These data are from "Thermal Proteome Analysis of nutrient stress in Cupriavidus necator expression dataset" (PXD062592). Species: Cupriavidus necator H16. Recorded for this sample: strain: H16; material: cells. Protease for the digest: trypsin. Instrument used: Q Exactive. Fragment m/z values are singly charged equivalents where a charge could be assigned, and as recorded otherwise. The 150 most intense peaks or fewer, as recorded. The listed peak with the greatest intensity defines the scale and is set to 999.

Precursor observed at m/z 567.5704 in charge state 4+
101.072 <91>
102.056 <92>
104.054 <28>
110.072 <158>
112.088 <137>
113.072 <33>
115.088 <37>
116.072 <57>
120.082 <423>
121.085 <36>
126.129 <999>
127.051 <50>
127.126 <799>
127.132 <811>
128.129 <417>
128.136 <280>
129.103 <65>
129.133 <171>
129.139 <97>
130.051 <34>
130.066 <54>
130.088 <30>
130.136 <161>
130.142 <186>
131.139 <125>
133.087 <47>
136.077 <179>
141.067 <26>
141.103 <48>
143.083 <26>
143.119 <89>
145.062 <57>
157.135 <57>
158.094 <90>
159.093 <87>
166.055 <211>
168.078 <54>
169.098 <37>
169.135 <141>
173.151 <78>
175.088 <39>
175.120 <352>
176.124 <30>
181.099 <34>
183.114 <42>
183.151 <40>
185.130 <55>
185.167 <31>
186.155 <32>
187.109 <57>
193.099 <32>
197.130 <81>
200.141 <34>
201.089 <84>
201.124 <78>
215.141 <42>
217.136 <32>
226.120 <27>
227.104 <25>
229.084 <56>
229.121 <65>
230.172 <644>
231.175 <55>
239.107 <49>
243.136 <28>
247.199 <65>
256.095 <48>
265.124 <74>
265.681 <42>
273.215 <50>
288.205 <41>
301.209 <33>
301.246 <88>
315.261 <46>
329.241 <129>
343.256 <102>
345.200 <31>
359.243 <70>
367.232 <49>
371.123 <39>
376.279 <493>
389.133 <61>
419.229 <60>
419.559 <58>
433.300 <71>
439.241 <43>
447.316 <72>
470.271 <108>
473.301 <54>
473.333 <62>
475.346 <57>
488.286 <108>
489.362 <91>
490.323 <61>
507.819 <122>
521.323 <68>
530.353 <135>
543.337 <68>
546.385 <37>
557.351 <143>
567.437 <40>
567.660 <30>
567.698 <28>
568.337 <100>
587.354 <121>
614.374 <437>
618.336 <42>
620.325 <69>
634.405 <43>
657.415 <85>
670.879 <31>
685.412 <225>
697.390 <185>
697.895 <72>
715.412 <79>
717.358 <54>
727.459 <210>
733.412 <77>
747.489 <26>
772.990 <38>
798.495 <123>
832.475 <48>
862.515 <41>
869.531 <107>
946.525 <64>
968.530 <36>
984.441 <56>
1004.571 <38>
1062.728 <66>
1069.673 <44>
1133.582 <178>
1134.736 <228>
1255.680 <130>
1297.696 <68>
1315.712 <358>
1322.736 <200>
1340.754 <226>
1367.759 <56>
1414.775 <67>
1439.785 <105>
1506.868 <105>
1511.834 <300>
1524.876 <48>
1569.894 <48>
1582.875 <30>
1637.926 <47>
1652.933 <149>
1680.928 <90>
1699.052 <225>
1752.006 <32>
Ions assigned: no assignments
Putative peptide: unidentified
Precursor neutral mass: 2266.252 Da